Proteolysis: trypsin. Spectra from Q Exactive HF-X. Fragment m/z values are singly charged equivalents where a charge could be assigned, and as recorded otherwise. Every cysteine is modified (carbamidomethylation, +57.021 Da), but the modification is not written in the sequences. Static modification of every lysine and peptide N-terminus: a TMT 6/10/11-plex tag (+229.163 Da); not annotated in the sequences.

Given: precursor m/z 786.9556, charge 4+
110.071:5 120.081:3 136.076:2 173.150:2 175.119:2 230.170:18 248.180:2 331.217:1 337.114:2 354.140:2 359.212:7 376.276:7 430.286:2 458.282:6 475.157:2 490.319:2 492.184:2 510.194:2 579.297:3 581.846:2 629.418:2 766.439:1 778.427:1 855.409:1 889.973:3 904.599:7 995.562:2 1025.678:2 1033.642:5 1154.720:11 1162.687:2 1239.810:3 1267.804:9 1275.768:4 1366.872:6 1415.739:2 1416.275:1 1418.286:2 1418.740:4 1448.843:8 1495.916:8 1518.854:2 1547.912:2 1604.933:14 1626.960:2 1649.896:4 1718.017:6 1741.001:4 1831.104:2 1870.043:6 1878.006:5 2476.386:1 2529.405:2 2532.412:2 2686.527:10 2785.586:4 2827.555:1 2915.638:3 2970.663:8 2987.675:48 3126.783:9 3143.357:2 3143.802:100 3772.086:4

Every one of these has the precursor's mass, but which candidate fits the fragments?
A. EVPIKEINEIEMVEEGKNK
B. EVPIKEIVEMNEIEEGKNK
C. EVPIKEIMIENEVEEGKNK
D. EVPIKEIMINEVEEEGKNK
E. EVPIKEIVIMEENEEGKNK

B, EVPIKEIVEMNEIEEGKNK. Matched b and y ions by option: 12 for A, 21 for B, 12 for C, 12 for D and 14 for E.

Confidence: 99%
Annotated peaks:
| m/z | ion |
|---|---|
| 376.276 | y1 |
| 490.319 | y2 |
| 904.599 | y4 |
| 1033.642 | y5 |
| 1162.687 | y6 |
| 581.846 | y6^2+ |
| 1275.768 | y7 |
| 1518.854 | y9 |
| 1649.896 | y10 |
| 889.973 | y11^2+ |
| 1878.006 | y12 |
| 359.212 | b1 |
| 458.282 | b2 |
| 1025.678 | b5 |
| 1154.720 | b6 |
| 1267.804 | b7 |
| 1366.872 | b8 |
| 1495.916 | b9 |
| 1626.960 | b10 |
| 1741.001 | b11 |
| 1870.043 | b12 |
| 331.217 | a1 |
| 430.286 | a2 |
| 1239.810 | a7 |
| 230.170 | tag ion |